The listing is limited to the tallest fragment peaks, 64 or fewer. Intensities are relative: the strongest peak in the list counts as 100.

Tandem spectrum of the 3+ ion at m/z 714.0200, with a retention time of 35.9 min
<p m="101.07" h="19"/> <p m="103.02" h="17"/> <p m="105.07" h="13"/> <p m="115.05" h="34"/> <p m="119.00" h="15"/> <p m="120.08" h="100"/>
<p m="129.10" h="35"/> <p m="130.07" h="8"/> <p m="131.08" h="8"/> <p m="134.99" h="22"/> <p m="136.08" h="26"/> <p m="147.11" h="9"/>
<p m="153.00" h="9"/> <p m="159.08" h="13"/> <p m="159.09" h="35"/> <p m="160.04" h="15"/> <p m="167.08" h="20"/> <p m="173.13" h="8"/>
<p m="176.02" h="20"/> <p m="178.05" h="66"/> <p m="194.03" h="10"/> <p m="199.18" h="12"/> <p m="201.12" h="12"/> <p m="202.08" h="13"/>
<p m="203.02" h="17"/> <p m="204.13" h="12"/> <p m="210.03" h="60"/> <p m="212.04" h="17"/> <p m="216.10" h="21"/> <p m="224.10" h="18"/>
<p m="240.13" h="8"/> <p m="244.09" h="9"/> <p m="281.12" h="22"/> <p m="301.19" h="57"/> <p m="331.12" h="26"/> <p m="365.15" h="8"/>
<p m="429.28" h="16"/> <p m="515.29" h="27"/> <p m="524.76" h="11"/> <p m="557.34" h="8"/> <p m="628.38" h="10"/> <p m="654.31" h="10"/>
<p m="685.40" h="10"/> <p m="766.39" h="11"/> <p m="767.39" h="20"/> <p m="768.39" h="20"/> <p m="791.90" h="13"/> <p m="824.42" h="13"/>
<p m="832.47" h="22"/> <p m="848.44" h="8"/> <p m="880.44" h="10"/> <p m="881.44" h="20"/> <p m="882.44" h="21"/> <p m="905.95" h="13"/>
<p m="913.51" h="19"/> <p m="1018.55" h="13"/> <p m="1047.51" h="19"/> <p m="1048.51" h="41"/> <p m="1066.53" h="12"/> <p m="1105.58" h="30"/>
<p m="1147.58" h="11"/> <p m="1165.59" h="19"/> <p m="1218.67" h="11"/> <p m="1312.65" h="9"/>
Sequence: (+43.01)-ASQDINSYLSWFQQKPGK [likely, 70%]
Explained peaks: F immonium 120.08, y3 301.19, W immonium 159.09, y1-H2O 129.10, b1 115.05, y9 1105.58, Y immonium 136.08, internal SQD 331.12, y7 832.47, Q immonium 101.07, y4 429.28, b2 202.08, y13++ 791.90, y15++ 905.95, y8 1018.55, y2 204.13, y10 1218.67, y6 685.40, y1 147.11, y14++ 848.44, internal NSY 365.15, y5 557.34

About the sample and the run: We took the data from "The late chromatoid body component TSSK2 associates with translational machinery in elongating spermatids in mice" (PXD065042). Sample source (organism): Mus musculus. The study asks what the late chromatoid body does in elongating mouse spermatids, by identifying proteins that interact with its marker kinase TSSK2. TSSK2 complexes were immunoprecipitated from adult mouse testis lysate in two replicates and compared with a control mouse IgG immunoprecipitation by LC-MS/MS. Conditions of this sample: strain: C57BL/6; material: testis lysate; treatment: anti-TSSK2 immunoprecipitation; extract: co-immunoprecipitation on Protein G beads. Enzymatic digestion was performed using trypsin. Fragmentation by HCD; spectra measured on Q Exactive HF.